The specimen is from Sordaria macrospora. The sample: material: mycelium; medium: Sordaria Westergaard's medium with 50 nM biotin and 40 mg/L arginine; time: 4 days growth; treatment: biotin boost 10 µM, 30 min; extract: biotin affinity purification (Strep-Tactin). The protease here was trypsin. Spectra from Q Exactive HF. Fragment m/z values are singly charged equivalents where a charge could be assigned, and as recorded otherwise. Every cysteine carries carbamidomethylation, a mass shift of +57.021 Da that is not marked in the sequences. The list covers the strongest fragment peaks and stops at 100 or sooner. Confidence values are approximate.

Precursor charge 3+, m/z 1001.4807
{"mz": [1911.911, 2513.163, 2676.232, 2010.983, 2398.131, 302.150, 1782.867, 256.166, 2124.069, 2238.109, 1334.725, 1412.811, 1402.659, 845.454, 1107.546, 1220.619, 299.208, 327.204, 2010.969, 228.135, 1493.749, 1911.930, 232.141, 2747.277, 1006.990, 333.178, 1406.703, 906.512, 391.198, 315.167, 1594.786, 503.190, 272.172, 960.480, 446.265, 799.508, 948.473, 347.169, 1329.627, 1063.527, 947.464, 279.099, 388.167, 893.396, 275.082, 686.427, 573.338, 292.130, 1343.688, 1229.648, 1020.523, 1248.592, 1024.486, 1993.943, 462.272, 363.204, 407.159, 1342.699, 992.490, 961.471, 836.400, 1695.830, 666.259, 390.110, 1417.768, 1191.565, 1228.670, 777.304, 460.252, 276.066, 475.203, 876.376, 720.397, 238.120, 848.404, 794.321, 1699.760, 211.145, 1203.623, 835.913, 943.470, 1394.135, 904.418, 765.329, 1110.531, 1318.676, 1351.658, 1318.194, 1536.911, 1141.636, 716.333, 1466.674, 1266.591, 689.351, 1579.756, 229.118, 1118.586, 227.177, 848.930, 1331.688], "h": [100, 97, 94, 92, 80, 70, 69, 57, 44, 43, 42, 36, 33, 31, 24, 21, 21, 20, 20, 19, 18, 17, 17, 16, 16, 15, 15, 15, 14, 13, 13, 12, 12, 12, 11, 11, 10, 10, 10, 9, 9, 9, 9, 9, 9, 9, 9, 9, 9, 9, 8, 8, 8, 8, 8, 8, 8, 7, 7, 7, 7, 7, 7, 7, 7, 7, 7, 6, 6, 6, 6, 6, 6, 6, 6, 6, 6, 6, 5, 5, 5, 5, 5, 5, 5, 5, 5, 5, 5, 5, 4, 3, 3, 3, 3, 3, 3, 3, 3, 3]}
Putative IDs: {"VVGAYDCNLVESTTSWLFDRNEIEGK": "99%"}
Elemental formula: C131H200N34O45S
Mass error: +2.5 ppm
Source protein: Curved DNA-binding protein (SMACR_01860, A0A8S8ZYR5)
Protein positions: 198-223
Observed mass: 3001.420 Da
Stretches of unproven order: N21-E22, E24-K26
Peak labels:
228.135,internal-NL
229.118,internal-VE
256.166,b3
275.082,internal-CN
276.066,internal-DC
279.099,internal-YD
292.130,internal-GAY
299.208,a4
315.167,y3-H2O
327.204,b4
333.178,y3
388.167,internal-CNL
390.110,internal-DCN
391.198,internal-VGAY
407.159,internal-GAYD
446.265,y4
503.190,internal-DCNL
689.351,y6
765.329,b7
845.454,y7
947.464,y16-H2O²⁺
960.480,y8
1107.546,y9
1203.623,y10-NH3
1220.619,y10
1248.592,y21-NH3²⁺
1329.627,y22-H2O²⁺
1394.135,y24-NH3²⁺
1402.659,y24²⁺
1406.703,y11
1493.749,y12
1594.786,y13
1695.830,y14
1782.867,y15
1911.911,y16
1993.943,y17-NH3
2010.983,y17
2124.069,y18
2238.109,y19
2398.131,y20
2513.163,y21
2676.232,y22
2747.277,y23